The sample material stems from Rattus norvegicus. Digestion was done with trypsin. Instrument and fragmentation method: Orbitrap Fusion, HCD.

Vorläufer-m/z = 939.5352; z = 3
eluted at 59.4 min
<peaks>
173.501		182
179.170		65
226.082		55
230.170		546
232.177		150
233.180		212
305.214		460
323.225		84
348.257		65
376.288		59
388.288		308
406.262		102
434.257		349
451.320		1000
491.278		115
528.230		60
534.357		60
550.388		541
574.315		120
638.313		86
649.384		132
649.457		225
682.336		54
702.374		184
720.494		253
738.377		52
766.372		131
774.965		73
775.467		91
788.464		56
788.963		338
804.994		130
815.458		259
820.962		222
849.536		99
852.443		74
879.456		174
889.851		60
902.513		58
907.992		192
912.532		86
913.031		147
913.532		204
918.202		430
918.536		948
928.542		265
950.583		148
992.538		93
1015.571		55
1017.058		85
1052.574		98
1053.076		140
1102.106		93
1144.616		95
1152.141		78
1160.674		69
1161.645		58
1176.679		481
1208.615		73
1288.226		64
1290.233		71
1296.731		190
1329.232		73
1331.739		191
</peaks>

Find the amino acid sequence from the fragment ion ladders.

The neutral mass calculated from the precursor m/z 939.5352 and charge 3+ is 2815.584 Da.

Reading the y ions from the C-terminus, with water plus a proton (19.018) as the start:
y1 451.320: +432.302 = K(+304.21)
y2 550.388: +99.068 = V
y3 649.457: +99.069 = V
y4 720.494: +71.037 = A
y5 849.536: +129.042 = E
y6 950.583: +101.047 = T
y8 1176.679: +226.096 = a gap that fits E + P (order open)
The last y ion falls 1639.91 short of MH+, which corresponds to an open gap

b series, read from the N-terminus, starting from a proton (1.007):
b1 434.257: +433.250 = E with the terminal +304.21
b2 491.278: +57.021 = G
b3 638.313: +147.035 = M(+15.99)
b4 766.372: +128.059 = Q
b5 879.456: +113.084 = L/I
b6 992.538: +113.082 = L/I
b8 1208.615: +216.077 = a gap that fits D + T, or E + S (order open)

The complement of y 1176.679 lies 432.30 from b 1208.615: K(+304.21)

That gives (tmtpro)-EGM(ox)QLL(216.077 Da)K(tmtpro)(226.096 Da)TEAVVK(tmtpro); these steps do not settle the rest. L stands for leucine or isoleucine, which have the same mass.

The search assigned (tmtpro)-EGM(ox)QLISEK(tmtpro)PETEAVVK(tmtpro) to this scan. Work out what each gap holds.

The gap of 216.077 is SE, calculated 216.075.
The gap of 226.096 is PE, calculated 226.095.
Peptide mass: 2815.582 Da (calculated).

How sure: firm, 99%
Marked peaks: 451.320 y(1); 918.536 parent-64^3+ 13C; 550.388 y(2); 1176.679 y(8); 305.214 intact tag; 918.202 parent-64^3+; 434.257 b(1); 928.542 b(6)-64; 815.458 b(5)-64; 720.494 y(4); 649.457 y(3); 820.962 b(9)^2+; 913.532 y(11)^2+ 13C; 702.374 b(4)-64; 879.456 b(5); 950.583 y(6); 913.031 y(11)^2+; 649.384 internal-SEK(tmtpro); 766.372 b(4); 804.994 y(9)^2+; 574.315 b(3)-64; 491.278 b(2); 406.262 a(1); 849.536 y(5); 1144.616 b(8)-64; 992.538 b(6); 638.313 b(3); 1208.615 b(8); 528.230 internal-PETEA; 1015.571 b(7)-64; 738.377 a(4)